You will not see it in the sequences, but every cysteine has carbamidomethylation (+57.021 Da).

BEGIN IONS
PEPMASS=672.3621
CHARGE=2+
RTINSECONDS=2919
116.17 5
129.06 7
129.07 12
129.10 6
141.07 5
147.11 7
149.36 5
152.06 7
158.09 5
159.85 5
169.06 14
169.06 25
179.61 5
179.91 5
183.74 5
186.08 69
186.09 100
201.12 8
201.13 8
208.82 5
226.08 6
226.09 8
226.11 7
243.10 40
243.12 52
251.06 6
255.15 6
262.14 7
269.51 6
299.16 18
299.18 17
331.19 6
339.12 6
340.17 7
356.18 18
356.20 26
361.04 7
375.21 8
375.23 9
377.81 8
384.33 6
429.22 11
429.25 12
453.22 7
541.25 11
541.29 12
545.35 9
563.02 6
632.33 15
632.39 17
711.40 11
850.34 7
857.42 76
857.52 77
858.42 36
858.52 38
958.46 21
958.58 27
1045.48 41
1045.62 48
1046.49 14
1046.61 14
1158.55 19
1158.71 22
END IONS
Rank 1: GQLSTPQSGLLDK
Match confidence: 0.99
Precursor error: +0.3 ppm
Cleavages seen: 9 of 12
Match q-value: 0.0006
Assignments:
y1-H2O 129.07
y1 147.11
a2 158.09
b2-NH3 169.06
b2 186.09
y2 262.14
b3 299.16
y3 375.23
y8++ 429.25
y5 545.35
y6 632.39
y8 857.52
y8 13C 858.42
y9 958.58
y10 1045.62
y10 13C 1046.49
y11 1158.71

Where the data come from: The protease here was trypsin. Instrument: Orbitrap Fusion Lumos. Fragments were measured at unit resolution, so match them within 0.5 m/z.